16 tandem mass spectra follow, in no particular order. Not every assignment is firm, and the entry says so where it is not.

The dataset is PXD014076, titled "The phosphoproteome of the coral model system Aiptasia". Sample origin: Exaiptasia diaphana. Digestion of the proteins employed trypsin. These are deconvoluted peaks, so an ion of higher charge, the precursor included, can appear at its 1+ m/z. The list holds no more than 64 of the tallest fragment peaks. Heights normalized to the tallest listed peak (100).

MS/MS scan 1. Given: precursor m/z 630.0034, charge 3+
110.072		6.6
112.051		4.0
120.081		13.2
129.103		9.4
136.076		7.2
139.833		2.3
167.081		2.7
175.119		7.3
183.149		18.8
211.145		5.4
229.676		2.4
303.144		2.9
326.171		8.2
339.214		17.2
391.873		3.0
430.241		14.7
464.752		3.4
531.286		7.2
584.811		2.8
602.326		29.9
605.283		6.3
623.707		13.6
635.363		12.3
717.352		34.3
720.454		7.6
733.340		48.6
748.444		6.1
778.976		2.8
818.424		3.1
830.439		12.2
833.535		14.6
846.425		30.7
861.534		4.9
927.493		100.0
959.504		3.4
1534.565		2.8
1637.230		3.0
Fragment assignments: 175.119 (y(1) +R) | 430.241 (y(4) +PSA) | 531.286 (y(5) +T) | 602.326 (y(6) +A) | 717.352 (y(7) +D) | 830.439 (y(8) +L) | 927.493 (y(9) +P) | 605.283 (b(5)) | 303.144 (b(5)++) | 733.340 (b(6) +Q) | 846.425 (b(7) +L) | 959.504 (b(8) +L) | 339.214 (b(3)-H3PO4) | 635.363 (b(6)-H3PO4) | 748.444 (b(7)-H3PO4) | 861.534 (b(8)-H3PO4) | 818.424 (a(7)) | 183.149 (internal-LP-CO) | 211.145 (internal-LP) | 326.171 (internal-PLD)
Leading candidate: RIS[Phospho]PAQLLPLDATPSAR as its M+2 isotope
Certainty: 99%
Modified residues: phosphorylation on S3
Molecular formula: C79H137N24O27P
Bond coverage: 10 of 16
Observed mass: 1886.988 Da (M+2 peak)

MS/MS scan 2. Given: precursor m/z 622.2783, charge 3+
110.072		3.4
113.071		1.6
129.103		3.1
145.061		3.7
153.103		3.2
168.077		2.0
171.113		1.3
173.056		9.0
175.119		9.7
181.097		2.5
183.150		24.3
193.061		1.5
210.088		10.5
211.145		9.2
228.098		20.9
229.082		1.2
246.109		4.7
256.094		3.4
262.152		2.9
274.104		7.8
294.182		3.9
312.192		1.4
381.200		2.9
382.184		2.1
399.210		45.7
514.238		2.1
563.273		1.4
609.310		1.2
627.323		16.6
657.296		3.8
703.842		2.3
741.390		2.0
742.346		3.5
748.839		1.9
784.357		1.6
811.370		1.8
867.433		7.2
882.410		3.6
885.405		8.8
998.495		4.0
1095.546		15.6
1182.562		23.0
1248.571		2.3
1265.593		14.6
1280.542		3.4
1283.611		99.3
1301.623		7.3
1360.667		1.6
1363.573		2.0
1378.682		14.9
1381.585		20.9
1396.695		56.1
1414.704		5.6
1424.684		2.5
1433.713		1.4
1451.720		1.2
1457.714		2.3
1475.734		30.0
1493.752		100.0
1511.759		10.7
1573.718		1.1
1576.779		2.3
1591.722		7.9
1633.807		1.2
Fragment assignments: 175.119 (y(1) +R) | 262.152 (y(2) +S) | 399.210 (y(3) +H) | 514.238 (y(4) +D) | 627.323 (y(5) +L) | 742.346 (y(6) +D) | 1280.542 (y(11)) | 1381.585 (y(12) +T) | 1591.722 (y(14) +PL) | 173.056 (b(2) +DG) | 274.104 (b(3) +T) | 381.200 (y(3)-H2O) | 382.184 (y(3)-NH3) | 609.310 (y(5)-H2O) | 811.370 (y(7)-H3PO4) | 882.410 (y(8)-H3PO4) | 563.273 (y(10)-H3PO4++) | 1182.562 (y(11)-H3PO4) | 1283.611 (y(12)-H3PO4) | 1363.573 (y(12)-H2O) | 1396.695 (y(13)-H3PO4) | 1493.752 (y(14)-H3PO4) | 1573.718 (y(14)-H2O) | 256.094 (b(3)-H2O) | 867.433 (b(9)-H2O) | 145.061 (a(2)) | 246.109 (a(3)) | 183.150 (internal-PL-CO) | 211.145 (internal-PL) | 294.182 (internal-TPL-H2O) | 312.192 (internal-TPL) | 110.072 (imm(H))
Leading candidate: DGTPLTGSRAS[Phospho]DLDHSR
Certainty: 85%
Lower-ranked matches: DGTPLTGS[Phospho]RASDLDHSR, probability 15%
Modified residues: phosphorylation on S11
Molecular formula: C71H118N25O32P
Bond coverage: 10 of 16
Observed mass: 1863.813 Da

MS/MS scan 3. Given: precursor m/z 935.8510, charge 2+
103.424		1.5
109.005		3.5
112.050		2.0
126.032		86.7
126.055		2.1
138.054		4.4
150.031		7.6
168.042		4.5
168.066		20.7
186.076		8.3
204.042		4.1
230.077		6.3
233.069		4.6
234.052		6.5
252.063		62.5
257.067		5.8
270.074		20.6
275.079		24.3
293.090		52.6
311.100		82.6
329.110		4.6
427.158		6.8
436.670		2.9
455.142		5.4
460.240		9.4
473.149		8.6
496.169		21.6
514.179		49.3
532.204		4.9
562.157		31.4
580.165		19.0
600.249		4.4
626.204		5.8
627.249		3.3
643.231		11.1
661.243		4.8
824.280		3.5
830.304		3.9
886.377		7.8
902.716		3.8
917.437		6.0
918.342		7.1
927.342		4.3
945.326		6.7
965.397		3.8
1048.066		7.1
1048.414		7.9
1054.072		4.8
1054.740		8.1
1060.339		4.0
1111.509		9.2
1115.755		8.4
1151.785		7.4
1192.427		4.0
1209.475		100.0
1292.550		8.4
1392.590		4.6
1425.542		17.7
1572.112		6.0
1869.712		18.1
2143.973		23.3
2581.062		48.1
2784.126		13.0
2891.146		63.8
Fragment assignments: 460.240 (y(4)) | 627.249 (y(5) +S[Phospho]) | 1209.475 (y(10)) | 1425.542 (y(12) +SE) | 230.077 (b(2) +DN) | 532.204 (b(5) +SQS) | 661.243 (b(6) +E) | 886.377 (b(8) +PQ) | 1111.509 (y(10)-H3PO4) | 1192.427 (y(10)-NH3) | 427.158 (b(4)-H2O) | 514.179 (b(5)-H2O) | 643.231 (b(6)-H2O) | 1869.712 (p)
Leading candidate: DNSQSEPQNNES[Phospho]PSEK as its M+1 isotope
Certainty: 80%
Observed mass: 1869.687 Da (M+1 peak)

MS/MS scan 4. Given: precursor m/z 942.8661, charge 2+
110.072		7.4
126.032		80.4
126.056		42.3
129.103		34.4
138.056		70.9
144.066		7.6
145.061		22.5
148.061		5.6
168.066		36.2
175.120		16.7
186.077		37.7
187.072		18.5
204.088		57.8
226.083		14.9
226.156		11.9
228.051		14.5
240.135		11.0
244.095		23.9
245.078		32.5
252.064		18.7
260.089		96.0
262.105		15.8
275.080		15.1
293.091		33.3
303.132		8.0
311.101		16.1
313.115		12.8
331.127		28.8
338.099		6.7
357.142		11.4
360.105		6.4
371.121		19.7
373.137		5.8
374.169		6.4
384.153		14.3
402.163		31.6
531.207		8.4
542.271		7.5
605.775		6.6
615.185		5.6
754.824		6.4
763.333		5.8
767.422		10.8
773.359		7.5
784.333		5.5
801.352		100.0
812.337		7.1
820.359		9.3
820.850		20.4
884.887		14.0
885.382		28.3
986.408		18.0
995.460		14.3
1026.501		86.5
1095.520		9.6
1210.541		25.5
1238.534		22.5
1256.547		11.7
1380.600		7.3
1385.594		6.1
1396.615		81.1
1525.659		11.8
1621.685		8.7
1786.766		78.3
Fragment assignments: 148.061 (y(1) +E) | 262.105 (y(2) +N) | 145.061 (b(2) +SG) | 260.089 (b(3) +D) | 331.127 (b(4) +A) | 402.163 (b(5) +A) | 531.207 (b(6) +E) | 801.352 (b(8) +NR) | 1026.501 (b(10) +PK) | 244.095 (y(2)-H2O) | 245.078 (y(2)-NH3) | 373.137 (y(3)-H2O) | 986.408 (y(9)-H3PO4) | 1256.547 (y(11)-H3PO4) | 1385.594 (y(12)-H3PO4) | 313.115 (b(4)-H2O) | 384.153 (b(5)-H2O) | 784.333 (b(8)-NH3) | 1095.520 (b(11)-H3PO4) | 1210.541 (b(12)-H3PO4) | 605.775 (b(12)-H3PO4++) | 1396.615 (b(14)-H3PO4) | 1525.659 (b(15)-H3PO4) | 763.333 (b(15)-H3PO4++) | 820.359 (b(16)-H3PO4++) | 303.132 (a(4)) | 374.169 (a(5)) | 773.359 (a(8)) | 187.072 (internal-DA) | 226.156 (internal-PK)
Leading candidate: SGDAAENRPKS[Phospho]DADENE
Certainty: 99%
Modified residues: phosphorylation on S11
Molecular formula: C69H110N23O37P
Bond coverage: 9 of 16
Species: Exaiptasia diaphana
Observed mass: 1883.718 Da

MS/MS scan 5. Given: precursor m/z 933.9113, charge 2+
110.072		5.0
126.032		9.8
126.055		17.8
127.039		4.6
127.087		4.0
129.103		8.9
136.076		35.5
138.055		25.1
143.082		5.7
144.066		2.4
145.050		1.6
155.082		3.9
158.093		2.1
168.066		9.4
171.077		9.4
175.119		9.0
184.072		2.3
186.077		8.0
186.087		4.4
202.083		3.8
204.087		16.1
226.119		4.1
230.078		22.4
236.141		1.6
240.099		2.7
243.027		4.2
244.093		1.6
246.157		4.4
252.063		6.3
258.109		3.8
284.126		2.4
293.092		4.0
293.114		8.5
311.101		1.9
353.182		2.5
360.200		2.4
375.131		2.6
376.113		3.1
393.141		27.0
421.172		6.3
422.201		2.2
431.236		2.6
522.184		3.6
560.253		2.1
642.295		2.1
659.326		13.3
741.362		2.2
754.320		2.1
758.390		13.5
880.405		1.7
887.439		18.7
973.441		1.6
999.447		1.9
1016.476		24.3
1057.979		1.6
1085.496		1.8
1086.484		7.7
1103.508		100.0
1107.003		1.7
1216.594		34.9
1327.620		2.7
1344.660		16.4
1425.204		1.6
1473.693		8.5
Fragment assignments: 175.119 (y(1) +R) | 246.157 (y(2) +A) | 360.200 (y(3) +N) | 431.236 (y(4) +A) | 659.326 (y(6) +NN) | 758.390 (y(7) +V) | 887.439 (y(8) +E) | 1016.476 (y(9) +E) | 1103.508 (y(10) +S) | 1216.594 (y(11) +L) | 1344.660 (y(12) +Q) | 1473.693 (y(13) +E) | 230.078 (b(2) +ND) | 393.141 (b(3) +Y) | 522.184 (b(4) +E) | 158.093 (y(1)-NH3) | 642.295 (y(6)-NH3) | 741.362 (y(7)-NH3) | 999.447 (y(9)-NH3) | 1085.496 (y(10)-H2O) | 1086.484 (y(10)-NH3) | 1327.620 (y(12)-NH3) | 375.131 (b(3)-H2O) | 376.113 (b(3)-NH3) | 202.083 (a(2)) | 186.087 (internal-NA) | 240.099 (internal-EQ-H2O) | 258.109 (internal-EQ) | 293.114 (internal-YE) | 421.172 (internal-YEQ) | 136.076 (imm(Y))
Leading candidate: NDYEQLSEEVNNANAR as its M+1 isotope
Certainty: 90%
Modified residues: none
Molecular formula: C75H116N24O32
Bond coverage: 13 of 15
Species: Exaiptasia diaphana
Observed mass: 1865.808 Da (M+1 peak)

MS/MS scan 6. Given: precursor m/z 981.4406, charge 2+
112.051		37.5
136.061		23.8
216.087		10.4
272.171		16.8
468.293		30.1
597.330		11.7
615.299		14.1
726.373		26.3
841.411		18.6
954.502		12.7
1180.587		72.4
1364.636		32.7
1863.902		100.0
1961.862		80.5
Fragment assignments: 272.171 (y(2) +PR) | 468.293 (y(4) +PV) | 597.330 (y(5) +E) | 726.373 (y(6) +E) | 841.411 (y(7) +D) | 954.502 (y(8) +L) | 1180.587 (y(10) +PE) | 1364.636 (y(12)-H2O) | 1961.862 (p)
Leading candidate: T[Phospho]N[Deamidated]GLLDSPELDEEPVPR
Certainty: 80%
Lower-ranked matches: TNGLLDS[Phospho]PELDEEPVPR as its M+1 isotope, probability 10%
Species: Exaiptasia diaphana
Observed mass: 1960.867 Da

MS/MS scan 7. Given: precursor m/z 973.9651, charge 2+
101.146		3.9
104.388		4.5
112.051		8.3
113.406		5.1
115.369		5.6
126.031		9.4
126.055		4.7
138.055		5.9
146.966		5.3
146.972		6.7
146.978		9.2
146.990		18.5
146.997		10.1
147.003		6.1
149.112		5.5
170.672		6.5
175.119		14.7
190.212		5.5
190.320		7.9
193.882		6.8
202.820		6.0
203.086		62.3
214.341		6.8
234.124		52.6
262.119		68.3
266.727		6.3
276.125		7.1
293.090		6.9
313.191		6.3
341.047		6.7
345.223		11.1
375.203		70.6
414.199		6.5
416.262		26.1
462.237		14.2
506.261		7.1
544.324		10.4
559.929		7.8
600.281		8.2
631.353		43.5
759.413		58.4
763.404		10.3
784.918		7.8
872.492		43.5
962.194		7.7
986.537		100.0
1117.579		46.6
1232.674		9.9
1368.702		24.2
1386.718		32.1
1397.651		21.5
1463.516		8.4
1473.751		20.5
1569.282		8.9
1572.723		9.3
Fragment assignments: 175.119 (y(1) +R) | 345.223 (y(3) +AV) | 416.262 (y(4) +A) | 544.324 (y(5) +Q) | 631.353 (y(6) +S) | 759.413 (y(7) +Q) | 872.492 (y(8) +L) | 986.537 (y(9) +N) | 1117.579 (y(10) +M) | 1397.651 (y(12) +S[Phospho]L) | 262.119 (b(2) +NF) | 375.203 (b(3) +L) | 462.237 (b(4) +S) | 1386.718 (y(13)-H3PO4) | 1473.751 (y(14)-H3PO4) | 234.124 (a(2))
Leading candidate: NFLSSS[Phospho]LMNLQSQAAVR as its M+1 isotope
Certainty: 85%
Lower-ranked matches: NFLSS[Phospho]SLMNLQSQAAVR as its M+1 isotope, probability 10%
Modified residues: phosphorylation on S6
Molecular formula: C79H133N24O29PS
Bond coverage: 13 of 16
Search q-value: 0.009
Species: Exaiptasia diaphana
Observed mass: 1945.916 Da (M+1 peak)

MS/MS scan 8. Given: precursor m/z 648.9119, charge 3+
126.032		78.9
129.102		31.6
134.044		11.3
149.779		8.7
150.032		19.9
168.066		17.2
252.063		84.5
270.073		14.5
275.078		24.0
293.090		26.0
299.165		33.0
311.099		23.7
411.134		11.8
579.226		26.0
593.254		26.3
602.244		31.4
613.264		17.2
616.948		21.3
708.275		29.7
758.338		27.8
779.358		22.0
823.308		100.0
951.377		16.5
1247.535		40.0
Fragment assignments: 134.044 (y(1) +D) | 593.254 (y(5)) | 708.275 (y(6) +D) | 823.308 (y(7) +D) | 951.377 (y(8) +Q) | 411.134 (b(3) +S[Phospho]RS) | 579.226 (b(5) +PA)
Leading candidate: S[Phospho]RSPAANDN[Deamidated]QDDSRDTD
Certainty: 45%
Lower-ranked matches: S[Phospho]RSPAAN[Deamidated]DNQDDSRDTD, probability 35%; S[Phospho]RSPAANDNQ[Deamidated]DDSRDTD, probability 10%
Observed mass: 1943.714 Da

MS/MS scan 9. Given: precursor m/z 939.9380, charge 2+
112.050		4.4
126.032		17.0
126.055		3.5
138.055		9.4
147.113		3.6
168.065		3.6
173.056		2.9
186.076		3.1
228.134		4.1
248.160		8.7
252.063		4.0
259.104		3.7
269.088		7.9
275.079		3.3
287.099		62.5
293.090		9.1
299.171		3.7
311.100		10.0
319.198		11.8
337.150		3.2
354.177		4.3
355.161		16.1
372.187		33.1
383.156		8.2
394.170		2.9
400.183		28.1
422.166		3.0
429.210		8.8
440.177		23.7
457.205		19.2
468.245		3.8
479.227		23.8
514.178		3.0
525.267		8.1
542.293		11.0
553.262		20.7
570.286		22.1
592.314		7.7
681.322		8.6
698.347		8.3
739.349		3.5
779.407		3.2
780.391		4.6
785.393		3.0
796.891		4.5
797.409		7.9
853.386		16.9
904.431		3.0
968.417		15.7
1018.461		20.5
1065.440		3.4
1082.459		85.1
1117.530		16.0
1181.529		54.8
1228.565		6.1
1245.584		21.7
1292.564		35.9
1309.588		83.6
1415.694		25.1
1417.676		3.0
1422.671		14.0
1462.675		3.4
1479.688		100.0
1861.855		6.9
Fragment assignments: 147.113 (y(1) +K) | 248.160 (y(2) +T) | 319.198 (y(3) +A) | 479.227 (y(4) +C[Carbamidomethyl]) | 592.314 (y(5) +I) | 739.349 (y(6) +M[Oxidation]) | 853.386 (y(7) +N) | 968.417 (y(8) +D) | 1082.459 (y(9) +N) | 1181.529 (y(10) +V) | 1309.588 (y(11) +Q) | 1422.671 (y(12) +I) | 1479.688 (y(13) +G) | 796.891 (y(14)++ +I) | 173.056 (b(2) +N[Deamidated]G) | 287.099 (b(3) +N) | 400.183 (b(4) +I) | 457.205 (b(5) +G) | 570.286 (b(6) +I) | 698.347 (b(7) +Q) | 797.409 (b(8) +V) | 904.431 (y(8)-CH4SO) | 1018.461 (y(9)-CH4SO) | 1065.440 (y(9)-NH3) | 1117.530 (y(10)-CH4SO) | 1245.584 (y(11)-CH4SO) | 1292.564 (y(11)-NH3) | 1415.694 (y(13)-CH4SO) | 1462.675 (y(13)-NH3) | 269.088 (b(3)-H2O) | 383.156 (b(4)-NH3) | 440.177 (b(5)-NH3) | 553.262 (b(6)-NH3) | 681.322 (b(7)-NH3) | 779.407 (b(8)-H2O) | 780.391 (b(8)-NH3) | 259.104 (a(3)) | 372.187 (a(4)) | 429.210 (a(5)) | 542.293 (a(6)) | 228.134 (internal-NI) | 299.171 (internal-GIQ)
Leading candidate: N[Deamidated]GNIGIQVNDNM[Oxidation]IC[Carbamidomethyl]ATK
Certainty: 80%
Lower-ranked matches: NGN[Deamidated]IGIQVNDNM[Oxidation]IC[Carbamidomethyl]ATK, probability 10%
Observed mass: 1877.861 Da

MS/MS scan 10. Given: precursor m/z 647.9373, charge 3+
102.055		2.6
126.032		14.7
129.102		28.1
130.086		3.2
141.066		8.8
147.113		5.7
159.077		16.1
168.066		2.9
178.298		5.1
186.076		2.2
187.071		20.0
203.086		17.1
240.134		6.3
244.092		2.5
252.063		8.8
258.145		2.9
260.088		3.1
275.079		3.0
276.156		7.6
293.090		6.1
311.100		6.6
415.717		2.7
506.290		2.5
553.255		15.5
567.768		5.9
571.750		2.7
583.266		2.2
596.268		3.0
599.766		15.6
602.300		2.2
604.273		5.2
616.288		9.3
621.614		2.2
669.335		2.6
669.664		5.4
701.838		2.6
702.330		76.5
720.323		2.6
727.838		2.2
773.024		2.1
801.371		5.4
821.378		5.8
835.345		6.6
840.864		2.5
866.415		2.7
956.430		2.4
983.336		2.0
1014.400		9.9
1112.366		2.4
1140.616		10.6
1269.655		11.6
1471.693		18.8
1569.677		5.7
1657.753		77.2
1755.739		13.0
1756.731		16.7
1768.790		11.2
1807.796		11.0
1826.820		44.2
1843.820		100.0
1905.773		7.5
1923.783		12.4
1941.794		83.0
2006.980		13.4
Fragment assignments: 147.113 (y(1) +K) | 276.156 (y(2) +E) | 702.330 (y(6)) | 415.717 (y(7)++ +K) | 701.838 (y(12)++) | 1569.677 (y(13) +S[Phospho]) | 1755.739 (y(15) +GE) | 187.071 (b(2) +GE) | 244.092 (b(3) +G) | 983.336 (b(9)) | 129.102 (y(1)-H2O) | 130.086 (y(1)-NH3) | 258.145 (y(2)-H2O) | 1471.693 (y(13)-H3PO4) | 1657.753 (y(15)-H3PO4) | 1014.400 (b(10)-H3PO4) | 571.750 (b(11)-H3PO4++) | 720.323 (b(14)-H3PO4++) | 159.077 (a(2)) | 1941.794 (p) | 102.055 (imm(E)) | 1756.731 (y(15) isotope)
Leading candidate: GEGES[Phospho]DKAEEKPAEEEK
Certainty: 99%
Modified residues: phosphorylation on S5
Molecular formula: C75H121N20O38P
Bond coverage: 9 of 16
Species: Exaiptasia diaphana
Observed mass: 1940.790 Da

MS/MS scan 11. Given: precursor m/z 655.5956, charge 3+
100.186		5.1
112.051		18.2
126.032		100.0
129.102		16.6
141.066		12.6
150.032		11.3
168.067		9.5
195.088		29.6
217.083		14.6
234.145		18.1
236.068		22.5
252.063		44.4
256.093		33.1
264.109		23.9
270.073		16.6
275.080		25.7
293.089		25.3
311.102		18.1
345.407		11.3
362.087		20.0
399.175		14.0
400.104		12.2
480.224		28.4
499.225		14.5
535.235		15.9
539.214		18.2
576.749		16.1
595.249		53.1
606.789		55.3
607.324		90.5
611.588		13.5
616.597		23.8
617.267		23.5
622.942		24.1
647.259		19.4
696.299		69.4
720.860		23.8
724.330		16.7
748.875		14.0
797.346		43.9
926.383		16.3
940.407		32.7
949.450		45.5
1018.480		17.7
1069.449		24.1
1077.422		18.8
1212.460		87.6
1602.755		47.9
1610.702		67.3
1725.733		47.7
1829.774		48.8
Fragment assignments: 480.224 (y(4)) | 595.249 (y(5) +D) | 696.299 (y(6) +T) | 797.346 (y(7) +T) | 399.175 (y(7)++) | 926.383 (y(8) +E) | 1610.702 (y(14)) | 1725.733 (y(15) +D) | 141.066 (b(2)-H3PO4) | 256.093 (b(3)-H3PO4) | 499.225 (b(5)-H3PO4) | 724.330 (b(7)-H3PO4) | 940.407 (b(9)-H3PO4) | 1069.449 (b(10)-H3PO4) | 535.235 (b(10)-H3PO4++)
Leading candidate: S[Phospho]ADSRPQTDETTDGM[Oxidation]TR as its M+1 isotope
Certainty: 95%
Modified residues: phosphorylation on S1 and oxidation on M15
Molecular formula: C71H119N24O37PS
Bond coverage: 7 of 16
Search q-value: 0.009
Species: Exaiptasia diaphana
Observed mass: 1963.765 Da (M+1 peak)

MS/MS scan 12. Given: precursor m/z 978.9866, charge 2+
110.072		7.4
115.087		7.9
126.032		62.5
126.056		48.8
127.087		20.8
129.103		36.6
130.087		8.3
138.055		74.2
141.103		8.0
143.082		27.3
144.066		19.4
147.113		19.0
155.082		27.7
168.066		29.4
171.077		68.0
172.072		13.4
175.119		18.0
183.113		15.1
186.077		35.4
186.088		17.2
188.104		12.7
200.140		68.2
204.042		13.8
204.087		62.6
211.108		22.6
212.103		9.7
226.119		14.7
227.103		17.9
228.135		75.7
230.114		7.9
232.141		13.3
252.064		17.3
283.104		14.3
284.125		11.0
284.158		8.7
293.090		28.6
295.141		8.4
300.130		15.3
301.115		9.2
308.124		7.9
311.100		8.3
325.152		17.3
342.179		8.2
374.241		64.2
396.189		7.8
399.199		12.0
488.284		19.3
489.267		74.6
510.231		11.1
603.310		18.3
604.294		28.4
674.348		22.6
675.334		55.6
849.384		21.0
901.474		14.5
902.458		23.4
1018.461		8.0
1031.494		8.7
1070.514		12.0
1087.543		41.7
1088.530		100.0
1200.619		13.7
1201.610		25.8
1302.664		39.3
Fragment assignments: 147.113 (y(1) +K) | 374.241 (y(4) +GGI) | 489.267 (y(5) +N[Deamidated]) | 604.294 (y(6) +D) | 675.334 (y(7) +A) | 902.458 (y(9) +NI) | 1031.494 (y(10) +E) | 1088.530 (y(11) +G) | 1201.610 (y(12) +L) | 1302.664 (y(13) +T) | 228.135 (b(2) +NL) | 342.179 (b(3) +N) | 399.199 (b(4) +G) | 129.103 (y(1)-H2O) | 130.087 (y(1)-NH3) | 1070.514 (y(11)-H2O) | 211.108 (b(2)-NH3) | 325.152 (b(3)-NH3) | 510.231 (b(5)-NH3) | 200.140 (a(2)) | 172.072 (internal-NG) | 186.088 (internal-GQ) | 212.103 (internal-QT-H2O) | 230.114 (internal-QT) | 283.104 (internal-GEN-H2O) | 300.130 (internal-NGQ) | 301.115 (internal-GEN)
Leading candidate: NLNGQQTLGENIADN[Deamidated]GGIK
Certainty: 95%
Modified residues: deamidation on N15
Molecular formula: C80H133N25O32
Bond coverage: 13 of 18
Species: Exaiptasia diaphana
Observed mass: 1955.959 Da

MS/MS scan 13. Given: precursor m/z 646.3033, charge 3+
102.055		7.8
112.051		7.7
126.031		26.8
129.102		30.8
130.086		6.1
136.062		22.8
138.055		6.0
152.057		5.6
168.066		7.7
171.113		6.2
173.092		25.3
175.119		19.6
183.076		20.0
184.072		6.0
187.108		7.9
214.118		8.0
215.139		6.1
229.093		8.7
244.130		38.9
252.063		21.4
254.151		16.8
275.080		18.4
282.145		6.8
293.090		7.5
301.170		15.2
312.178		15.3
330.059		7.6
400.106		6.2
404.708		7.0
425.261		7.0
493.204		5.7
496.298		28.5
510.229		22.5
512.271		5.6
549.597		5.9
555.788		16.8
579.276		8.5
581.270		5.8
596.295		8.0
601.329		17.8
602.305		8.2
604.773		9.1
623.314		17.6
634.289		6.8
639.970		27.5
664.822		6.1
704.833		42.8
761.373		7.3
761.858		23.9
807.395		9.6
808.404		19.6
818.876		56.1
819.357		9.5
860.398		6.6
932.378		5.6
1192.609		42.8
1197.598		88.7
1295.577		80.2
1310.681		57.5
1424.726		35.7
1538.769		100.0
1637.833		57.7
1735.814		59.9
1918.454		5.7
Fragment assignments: 175.119 (y(1) +R) | 312.178 (y(2) +H) | 425.261 (y(3) +I) | 496.298 (y(4) +A) | 604.773 (y(10)++) | 1295.577 (y(11) +S) | 704.833 (y(12)++ +L) | 761.858 (y(13)++ +N) | 818.876 (y(14)++ +N) | 1735.814 (y(15) +V) | 579.276 (y(15)+++) | 808.404 (y(7)-H3PO4) | 404.708 (y(7)-H3PO4++) | 512.271 (y(9)-H3PO4++) | 555.788 (y(10)-H3PO4++) | 1197.598 (y(11)-H3PO4) | 1310.681 (y(12)-H3PO4) | 1424.726 (y(13)-H3PO4) | 1538.769 (y(14)-H3PO4) | 1637.833 (y(15)-H3PO4) | 183.076 (b(2)-H2O) | 282.145 (b(3)-H2O) | 510.229 (b(5)-H2O) | 623.314 (b(6)-H2O) | 102.055 (a(1)) | 173.092 (a(2)) | 639.970 (p-H2O+++) | 171.113 (internal-AV) | 214.118 (internal-VN) | 229.093 (internal-NN)
Leading candidate: EAVNNLSSSKS[Phospho]NEAIHR as its M+1 isotope
Certainty: 95%
Modified residues: phosphorylation on S11
Molecular formula: C75H127N26O32P
Bond coverage: 10 of 16
Observed mass: 1935.888 Da (M+1 peak)

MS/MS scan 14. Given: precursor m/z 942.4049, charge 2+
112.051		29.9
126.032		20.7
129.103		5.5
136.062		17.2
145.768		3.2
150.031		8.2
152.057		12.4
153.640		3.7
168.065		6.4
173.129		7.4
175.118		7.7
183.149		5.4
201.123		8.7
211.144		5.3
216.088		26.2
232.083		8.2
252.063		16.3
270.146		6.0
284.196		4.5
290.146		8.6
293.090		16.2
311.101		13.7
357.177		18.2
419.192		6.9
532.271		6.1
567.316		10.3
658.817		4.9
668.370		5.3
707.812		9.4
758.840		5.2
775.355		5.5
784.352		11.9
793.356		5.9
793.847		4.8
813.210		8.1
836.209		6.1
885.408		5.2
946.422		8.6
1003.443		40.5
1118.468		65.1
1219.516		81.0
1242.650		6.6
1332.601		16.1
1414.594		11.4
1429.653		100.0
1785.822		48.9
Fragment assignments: 175.118 (y(1) +R) | 290.146 (y(2) +D) | 419.192 (y(3) +E) | 532.271 (y(4) +L) | 775.355 (y(6) +NE) | 946.422 (y(8) +GN) | 1003.443 (y(9) +G) | 1118.468 (y(10) +N[Deamidated]) | 1219.516 (y(11) +T) | 1332.601 (y(12) +I) | 1429.653 (y(13) +P) | 758.840 (y(14)++ +S) | 201.123 (b(2) +SL) | 793.356 (y(15)-H3PO4++) | 270.146 (b(3)-H3PO4) | 357.177 (b(4)-H3PO4) | 567.316 (b(6)-H3PO4) | 173.129 (a(2)) | 183.149 (internal-PI-CO) | 211.144 (internal-PI) | 793.847 (y(15)-H3PO4++ isotope)
Leading candidate: SLS[Phospho]SPITN[Deamidated]GGNNELEDR
Certainty: 90%
Modified residues: phosphorylation on S3 and deamidation on N8
Molecular formula: C72H119N22O35P
Bond coverage: 13 of 16
Species: Exaiptasia diaphana
Observed mass: 1882.795 Da

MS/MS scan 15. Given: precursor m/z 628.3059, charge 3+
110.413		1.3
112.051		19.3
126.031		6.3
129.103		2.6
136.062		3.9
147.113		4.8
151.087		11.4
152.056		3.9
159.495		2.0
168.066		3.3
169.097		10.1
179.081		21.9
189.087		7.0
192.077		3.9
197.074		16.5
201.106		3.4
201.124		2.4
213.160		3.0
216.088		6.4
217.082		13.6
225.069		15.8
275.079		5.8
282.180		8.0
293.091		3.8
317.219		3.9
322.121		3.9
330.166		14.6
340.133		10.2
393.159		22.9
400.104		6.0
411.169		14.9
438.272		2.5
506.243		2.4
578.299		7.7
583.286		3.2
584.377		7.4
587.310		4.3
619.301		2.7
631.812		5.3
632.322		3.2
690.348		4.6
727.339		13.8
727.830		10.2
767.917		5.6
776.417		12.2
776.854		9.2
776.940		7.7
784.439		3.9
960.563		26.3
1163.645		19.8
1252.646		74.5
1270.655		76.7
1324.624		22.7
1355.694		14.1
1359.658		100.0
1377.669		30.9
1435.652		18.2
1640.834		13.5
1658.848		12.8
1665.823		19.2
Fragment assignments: 147.113 (y(1) +K) | 317.219 (y(3) +GL) | 584.377 (y(6) +PGL) | 619.301 (y(12)++) | 1324.624 (y(13) +S) | 727.339 (y(14)++ +E) | 1665.823 (y(16) +LV) | 217.082 (b(2) +TD) | 330.166 (b(3) +L) | 129.103 (y(1)-H2O) | 1355.694 (y(14)-H3PO4) | 1435.652 (y(14)-H2O) | 189.087 (a(2)) | 727.830 (y(14)++ isotope)
Leading candidate: TDLVESSGARDS[Phospho]PGLGLK as its M+1 isotope
Certainty: 80%
Lower-ranked matches: TDLVESS[Phospho]GARDSPGLGLK as its M+1 isotope, probability 10%
Species: Exaiptasia diaphana
Observed mass: 1881.896 Da (M+1 peak)

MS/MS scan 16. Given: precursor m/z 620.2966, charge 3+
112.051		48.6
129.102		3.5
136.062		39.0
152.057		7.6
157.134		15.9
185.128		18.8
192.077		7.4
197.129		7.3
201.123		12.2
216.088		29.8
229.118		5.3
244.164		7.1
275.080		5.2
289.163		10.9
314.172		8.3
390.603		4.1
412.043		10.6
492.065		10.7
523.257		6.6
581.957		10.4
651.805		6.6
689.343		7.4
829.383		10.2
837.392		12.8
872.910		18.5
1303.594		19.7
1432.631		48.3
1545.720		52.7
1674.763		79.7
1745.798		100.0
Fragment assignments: 289.163 (y(2) +NR) | 523.257 (y(8)++) | 1303.594 (y(10) +EE) | 1432.631 (y(11) +E) | 1545.720 (y(12) +L) | 1674.763 (y(13) +E) | 1745.798 (y(14) +A) | 185.128 (b(2) +IA) | 314.172 (b(3) +E) | 157.134 (a(2))
Leading candidate: IAELEEELENERN[Deamidated]NR
Certainty: 60%
Lower-ranked matches: IAELEEELEN[Deamidated]ERNNR, probability 25%; IAELEEELENERNN[Deamidated]R, probability 5%
Observed mass: 1857.868 Da